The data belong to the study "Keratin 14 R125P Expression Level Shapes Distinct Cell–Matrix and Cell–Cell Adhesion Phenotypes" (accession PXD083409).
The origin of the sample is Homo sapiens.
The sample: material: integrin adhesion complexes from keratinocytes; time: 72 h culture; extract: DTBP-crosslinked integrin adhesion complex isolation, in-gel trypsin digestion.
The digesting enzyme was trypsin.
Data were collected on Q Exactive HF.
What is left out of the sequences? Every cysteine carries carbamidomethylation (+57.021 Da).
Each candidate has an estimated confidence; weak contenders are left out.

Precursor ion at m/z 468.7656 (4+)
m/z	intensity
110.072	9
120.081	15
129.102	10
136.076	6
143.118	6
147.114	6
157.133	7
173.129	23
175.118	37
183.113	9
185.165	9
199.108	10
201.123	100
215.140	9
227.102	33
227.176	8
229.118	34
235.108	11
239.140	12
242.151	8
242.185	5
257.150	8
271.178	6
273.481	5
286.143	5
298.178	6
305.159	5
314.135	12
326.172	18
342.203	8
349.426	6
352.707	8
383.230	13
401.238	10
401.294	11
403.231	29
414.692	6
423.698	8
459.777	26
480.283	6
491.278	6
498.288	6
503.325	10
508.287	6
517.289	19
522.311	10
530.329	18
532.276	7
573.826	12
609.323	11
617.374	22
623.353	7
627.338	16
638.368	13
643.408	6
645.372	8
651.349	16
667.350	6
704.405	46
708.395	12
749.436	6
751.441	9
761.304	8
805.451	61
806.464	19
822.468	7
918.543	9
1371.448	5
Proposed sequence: LSLSPEVLDLTSNSLKR 0.99
PTMs: none
Error: -1.7 ppm
Share of listed intensity explained: 68%
Protein match: Laminin subunit alpha-3 (LAMA3, Q16787)
Location: 2904-2920
Species: Homo sapiens
Neutral mass: 1871.033 Da
Annotation: 173.13: a2; 175.12: y1; 183.11: b2-18; 199.11: internal PE-28; 201.12: b2; 215.14: internal LT; 227.10: internal PE; 229.12: internal EV; 242.19: internal LK; 298.18: internal LSP; 314.14: internal SPE; 326.17: internal PEV; 342.20: internal EVL; 352.71: y6^2+; 383.23: b4-18; 401.24: b4; 403.23: y7^2+; 459.78: y8^2+; 480.28: b5-18; 491.28: y13^3+; 498.29: b5; 503.33: y4; 508.29: y9-18^2+; 517.29: y9^2+; 573.83: y10^2+; 609.32: b6-18; 617.37: y5; 623.35: y11^2+; 627.34: b6; 704.41: y6; 708.40: b7-18; 805.45: y7; 918.54: y8